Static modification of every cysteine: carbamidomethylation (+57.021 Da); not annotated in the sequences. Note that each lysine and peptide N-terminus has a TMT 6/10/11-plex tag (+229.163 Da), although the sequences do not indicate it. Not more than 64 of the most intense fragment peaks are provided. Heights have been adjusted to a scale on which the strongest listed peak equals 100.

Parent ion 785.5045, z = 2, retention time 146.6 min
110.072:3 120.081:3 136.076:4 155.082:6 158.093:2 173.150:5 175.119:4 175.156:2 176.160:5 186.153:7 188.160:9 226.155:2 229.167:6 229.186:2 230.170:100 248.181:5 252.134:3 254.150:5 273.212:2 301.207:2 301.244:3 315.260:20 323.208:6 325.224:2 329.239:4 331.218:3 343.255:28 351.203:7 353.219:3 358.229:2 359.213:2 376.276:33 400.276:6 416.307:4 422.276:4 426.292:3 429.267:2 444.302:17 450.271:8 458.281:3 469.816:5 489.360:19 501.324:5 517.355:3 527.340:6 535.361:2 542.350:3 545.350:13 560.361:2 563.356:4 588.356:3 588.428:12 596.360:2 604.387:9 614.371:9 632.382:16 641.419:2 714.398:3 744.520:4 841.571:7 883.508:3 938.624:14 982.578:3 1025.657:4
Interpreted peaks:
y1: 376.276
y2: 489.360
y3: 588.428
y5: 744.520
y6: 841.571
y7: 938.624
y7(2+): 469.816
y8: 1025.657
b1: 343.255
b2: 444.302
b3: 545.350
b4: 632.382
b7: 883.508
b8: 982.578
b2-18: 426.292
b3-18: 527.340
a1: 315.260
a2: 416.307
a3: 517.355
a4: 604.387
int. PG: 155.082
int. PPG: 252.134
int. PGV: 254.150
int. PPGV: 351.203
int. PGVV: 353.219
int. PPGVV: 450.271
int. PPGVVI: 563.356
whole tag: 230.170
Shortlist: {"LTTSPPGVVIK": "99%"}
PTMs: only the fixed ones
Chemical formula: C67[13C]8H130N14[15N]2O19
Calculated mass: 1568.9907 Da
Precursor mass error: +2.4 ppm
Bonds covered: 10 of 10
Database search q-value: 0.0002
Precursor neutral mass: 1568.994 Da
Order not shown by the fragments: none

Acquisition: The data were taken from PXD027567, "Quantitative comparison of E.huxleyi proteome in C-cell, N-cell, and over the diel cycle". The sample was taken from Emiliania huxleyi. Proteins were cut into peptides with trypsin. Instrument and fragmentation method: Q Exactive HF, HCD.